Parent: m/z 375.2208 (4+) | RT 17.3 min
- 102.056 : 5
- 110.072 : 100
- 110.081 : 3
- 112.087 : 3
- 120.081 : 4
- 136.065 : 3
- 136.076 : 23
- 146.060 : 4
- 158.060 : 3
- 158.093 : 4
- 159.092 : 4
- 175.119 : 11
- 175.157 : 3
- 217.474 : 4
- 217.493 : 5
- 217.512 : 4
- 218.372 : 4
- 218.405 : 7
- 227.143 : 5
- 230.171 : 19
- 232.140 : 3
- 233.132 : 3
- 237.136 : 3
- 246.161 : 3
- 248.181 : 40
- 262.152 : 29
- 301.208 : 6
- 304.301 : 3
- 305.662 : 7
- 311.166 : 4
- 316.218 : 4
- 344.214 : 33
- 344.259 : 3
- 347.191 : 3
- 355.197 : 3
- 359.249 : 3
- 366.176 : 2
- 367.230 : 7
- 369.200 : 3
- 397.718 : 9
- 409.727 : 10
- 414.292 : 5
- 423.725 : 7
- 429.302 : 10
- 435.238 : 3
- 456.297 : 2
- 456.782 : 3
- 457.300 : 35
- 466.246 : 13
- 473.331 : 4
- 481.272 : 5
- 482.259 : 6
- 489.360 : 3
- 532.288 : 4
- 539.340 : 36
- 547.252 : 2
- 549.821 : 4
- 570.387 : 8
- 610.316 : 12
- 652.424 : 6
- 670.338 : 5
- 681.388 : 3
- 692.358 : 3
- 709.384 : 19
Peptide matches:
1) (tmt)-NHEVHIYK(tmt) (confidence 99%)
Modifications: a TMT 6/10/11-plex tag on the N-terminus and a TMT 6/10/11-plex tag on K8
Formula: C63[13C]8H110N16[15N]2O17
Monoisotopic mass: 1496.8505 Da
Mass error: +2.4 ppm
Cleavages seen: 6 of 7
Protein: Actin-related protein 2/3 complex subunit 1A (Arpc1a, Q99PD4)
Cleavage: one end was not made by the enzyme
Peak annotations:
- 102.056 : 5 (Imm-E)
- 110.072 : 100 (Imm-H)
- 110.081 : 3 (?)
- 112.087 : 3 (?)
- 120.081 : 4 (?)
- 136.065 : 3 (?)
- 136.076 : 23 (Imm-Y)
- 146.060 : 4 (?)
- 158.060 : 3 (?)
- 158.093 : 4 (?)
- 159.092 : 4 (?)
- 175.119 : 11 (?)
- 175.157 : 3 (?)
- 217.474 : 4 (?)
- 217.493 : 5 (?)
- 217.512 : 4 (?)
- 218.372 : 4 (?)
- 218.405 : 7 (?)
- 227.143 : 5 (?)
- 230.171 : 19 (cleaved tag)
- 232.140 : 3 (?)
- 233.132 : 3 (?)
- 237.136 : 3 (int VH)
- 246.161 : 3 (?)
- 248.181 : 40 (?)
- 262.152 : 29 (?)
- 301.208 : 6 (?)
- 304.301 : 3 (?)
- 305.662 : 7 (b(3) 2+)
- 311.166 : 4 (?)
- 316.218 : 4 (a(1))
- 344.214 : 33 (b(1))
- 344.259 : 3 (?)
- 347.191 : 3 (?)
- 355.197 : 3 (b(4) 2+)
- 359.249 : 3 (y(1)-NH3)
- 366.176 : 2 (int HEV)
- 367.230 : 7 (?)
- 369.200 : 3 (?)
- 397.718 : 9 (?)
- 409.727 : 10 (?)
- 414.292 : 5 (?)
- 423.725 : 7 (b(5) 2+)
- 429.302 : 10 (?)
- 435.238 : 3 (?)
- 456.297 : 2 (?)
- 456.782 : 3 (?)
- 457.300 : 35 (?)
- 466.246 : 13 (?)
- 473.331 : 4 (?)
- 481.272 : 5 (b(2))
- 482.259 : 6 (?)
- 489.360 : 3 (?)
- 532.288 : 4 (?)
- 539.340 : 36 (y(2))
- 547.252 : 2 (?)
- 549.821 : 4 (?)
- 570.387 : 8 (?)
- 610.316 : 12 (b(3))
- 652.424 : 6 (y(3))
- 670.338 : 5 (?)
- 681.388 : 3 (a(4))
- 692.358 : 3 (b(4)-NH3)
- 709.384 : 19 (b(4))

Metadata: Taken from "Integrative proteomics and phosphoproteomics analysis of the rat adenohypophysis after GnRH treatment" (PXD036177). The sample material stems from Rattus norvegicus. Sample conditions: material: adenohypophysis; multiplexed conditions: negative control and GnRH (gonadorelin) treated. The digest was prepared with trypsin. Acquisition details: instrument Q Exactive HF, fragmentation HCD.